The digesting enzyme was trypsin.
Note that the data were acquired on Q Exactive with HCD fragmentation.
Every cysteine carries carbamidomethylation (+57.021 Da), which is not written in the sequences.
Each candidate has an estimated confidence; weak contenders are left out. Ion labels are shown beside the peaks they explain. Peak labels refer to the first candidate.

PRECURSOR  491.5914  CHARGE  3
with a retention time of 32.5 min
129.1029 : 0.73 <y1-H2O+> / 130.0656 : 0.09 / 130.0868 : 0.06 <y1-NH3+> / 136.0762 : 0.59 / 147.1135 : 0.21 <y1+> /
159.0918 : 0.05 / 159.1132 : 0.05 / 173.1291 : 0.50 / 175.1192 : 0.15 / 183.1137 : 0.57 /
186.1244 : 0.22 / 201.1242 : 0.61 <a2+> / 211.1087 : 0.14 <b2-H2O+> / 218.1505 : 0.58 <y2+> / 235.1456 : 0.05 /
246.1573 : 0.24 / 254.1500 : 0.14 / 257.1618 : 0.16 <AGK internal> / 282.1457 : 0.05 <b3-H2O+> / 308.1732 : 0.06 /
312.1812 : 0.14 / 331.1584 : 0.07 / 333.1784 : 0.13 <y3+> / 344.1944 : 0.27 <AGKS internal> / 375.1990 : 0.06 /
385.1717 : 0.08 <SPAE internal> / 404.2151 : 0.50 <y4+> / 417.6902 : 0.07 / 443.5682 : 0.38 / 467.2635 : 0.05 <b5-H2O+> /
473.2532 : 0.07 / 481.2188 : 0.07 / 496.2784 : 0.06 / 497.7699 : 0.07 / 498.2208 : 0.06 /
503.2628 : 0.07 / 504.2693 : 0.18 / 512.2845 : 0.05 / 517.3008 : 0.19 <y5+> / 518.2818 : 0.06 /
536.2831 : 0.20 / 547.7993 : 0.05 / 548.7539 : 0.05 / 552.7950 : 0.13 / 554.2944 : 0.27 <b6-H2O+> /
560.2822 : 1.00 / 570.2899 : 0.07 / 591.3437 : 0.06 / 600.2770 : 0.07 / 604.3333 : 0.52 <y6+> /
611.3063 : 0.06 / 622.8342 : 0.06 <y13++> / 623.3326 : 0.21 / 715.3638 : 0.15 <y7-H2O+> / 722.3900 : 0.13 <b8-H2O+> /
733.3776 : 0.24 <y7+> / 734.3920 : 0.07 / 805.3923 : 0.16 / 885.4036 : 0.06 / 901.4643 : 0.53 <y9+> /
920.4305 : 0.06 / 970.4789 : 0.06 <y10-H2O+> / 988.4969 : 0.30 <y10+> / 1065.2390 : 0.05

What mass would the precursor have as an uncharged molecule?
1471.752 Da = 3 × (m/z − 1.00728).

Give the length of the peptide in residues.
Peptide length = 15 residues.

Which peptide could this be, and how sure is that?
* EVAGKSPAESIADAK | 0.99
Probably mixed in: NAHSATTWSGQYVGGAEAR, charge 4, m/z 491.48; its peaks: 175.1192 -> y1+; 246.1573 -> y2+; 375.1990 -> y3+; 481.2188 -> b5+; 503.2628 -> y5+; 560.2822 -> y6+